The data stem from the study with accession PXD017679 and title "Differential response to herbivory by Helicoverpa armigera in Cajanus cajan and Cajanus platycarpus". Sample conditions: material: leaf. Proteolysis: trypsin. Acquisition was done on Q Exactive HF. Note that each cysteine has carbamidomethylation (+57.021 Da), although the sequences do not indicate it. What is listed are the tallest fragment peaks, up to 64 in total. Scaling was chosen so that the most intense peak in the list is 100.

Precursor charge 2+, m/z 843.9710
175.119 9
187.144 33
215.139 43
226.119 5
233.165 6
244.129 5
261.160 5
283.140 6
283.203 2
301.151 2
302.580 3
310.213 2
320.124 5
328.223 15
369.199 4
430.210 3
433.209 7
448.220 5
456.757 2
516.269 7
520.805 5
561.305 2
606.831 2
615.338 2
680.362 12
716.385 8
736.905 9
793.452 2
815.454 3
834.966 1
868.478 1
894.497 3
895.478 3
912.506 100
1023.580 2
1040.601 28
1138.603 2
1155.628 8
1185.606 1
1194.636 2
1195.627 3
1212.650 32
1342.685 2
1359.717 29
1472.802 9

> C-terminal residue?
Arginine (R)

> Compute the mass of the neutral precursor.
Mass (neutral) 1685.927 Da, computed as (m/z − 1.00728) × 2.

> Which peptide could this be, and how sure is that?
TLLFGDKPVTVFGHR, 99%

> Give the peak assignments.
m/z 912.506: y(8)
m/z 215.139: b(2)
m/z 187.144: a(2)
m/z 1212.650: y(11)
m/z 1359.717: y(12)
m/z 1040.601: y(9)
m/z 328.223: b(3)
m/z 680.362: y(12)(2+)
m/z 175.119: y(1)
m/z 736.905: y(13)(2+)
m/z 1472.802: y(13)
m/z 716.385: y(6)
m/z 1155.628: y(10)
m/z 516.269: y(4)
m/z 433.209: int. LFGD
m/z 233.165: int. LF-CO
m/z 448.220: int. FGDK
m/z 244.129: int. DK
m/z 520.805: y(9)(2+)
m/z 261.160: int. LF
m/z 320.124: int. FGD
m/z 369.199: y(3)
m/z 895.478: y(8)-NH3
m/z 815.454: y(7)
m/z 894.497: y(8)-H2O
m/z 1195.627: y(11)-NH3
m/z 615.338: y(5)
m/z 606.831: y(11)(2+)
m/z 793.452: y(14)(2+)
m/z 301.151: int. GDK
m/z 456.757: y(8)(2+)
m/z 1342.685: y(12)-NH3
m/z 1138.603: y(10)-NH3
m/z 310.213: b(3)-H2O
m/z 1194.636: y(11)-H2O
m/z 1023.580: y(9)-NH3
m/z 834.966: precursor-H2O(2+)

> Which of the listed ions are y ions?
y1, y3, y4, y5, y6, y7, y8, y9, y10, y11, y12, y13 and y14.

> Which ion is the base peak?
What appears at m/z 912.506 is y(8), namely the last 8 residues (PVTVFGHR), charge 1+.

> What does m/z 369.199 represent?
m/z 369.199 represents y(3), namely the last 3 residues (GHR), charge 1+.